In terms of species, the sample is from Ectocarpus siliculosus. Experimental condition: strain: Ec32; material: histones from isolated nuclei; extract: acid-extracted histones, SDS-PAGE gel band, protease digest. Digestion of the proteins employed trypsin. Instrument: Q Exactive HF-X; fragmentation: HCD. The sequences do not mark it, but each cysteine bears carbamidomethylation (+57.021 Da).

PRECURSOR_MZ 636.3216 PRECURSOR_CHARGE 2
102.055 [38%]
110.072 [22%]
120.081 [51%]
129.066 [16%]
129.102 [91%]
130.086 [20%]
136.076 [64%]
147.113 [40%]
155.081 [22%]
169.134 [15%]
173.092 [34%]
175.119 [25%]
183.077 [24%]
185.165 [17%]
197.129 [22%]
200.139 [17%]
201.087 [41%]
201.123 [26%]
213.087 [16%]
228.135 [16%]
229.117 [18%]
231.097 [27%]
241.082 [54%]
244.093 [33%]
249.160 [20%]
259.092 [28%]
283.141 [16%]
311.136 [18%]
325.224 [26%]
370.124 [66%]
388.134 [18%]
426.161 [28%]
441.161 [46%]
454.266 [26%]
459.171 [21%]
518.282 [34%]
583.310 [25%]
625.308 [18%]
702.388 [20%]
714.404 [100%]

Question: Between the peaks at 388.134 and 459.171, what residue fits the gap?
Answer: The observed gap, 71.037, agrees with the residue mass of alanine (A), 71.037.

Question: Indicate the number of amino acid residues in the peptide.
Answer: The peptide has 11 residues.

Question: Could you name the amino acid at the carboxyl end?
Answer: Leucine or isoleucine [L/I].

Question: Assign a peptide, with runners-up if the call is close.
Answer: EEEAVPVKEEL (very high)

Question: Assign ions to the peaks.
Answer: 102.055 a1, 231.097 a2, 241.082 b2-H2O, 259.092 b2, 325.224 internal PVK, 370.124 b3-H2O, 388.134 b3, 441.161 b4-H2O, 454.266 internal PVKE, 459.171 b4, 518.282 y4, 583.310 internal PVKEE, 714.404 y6

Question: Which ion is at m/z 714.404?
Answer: Ion: y6. m/z: 714.404. Corresponds to the last 6 residues (PVKEEL), charge 1+.

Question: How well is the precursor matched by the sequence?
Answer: The error is -0.5 ppm, given a calculated m/z of 636.3219.

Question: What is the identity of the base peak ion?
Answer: Ion y6 is the peak at m/z 714.404: the last 6 residues (PVKEEL), charge 1+.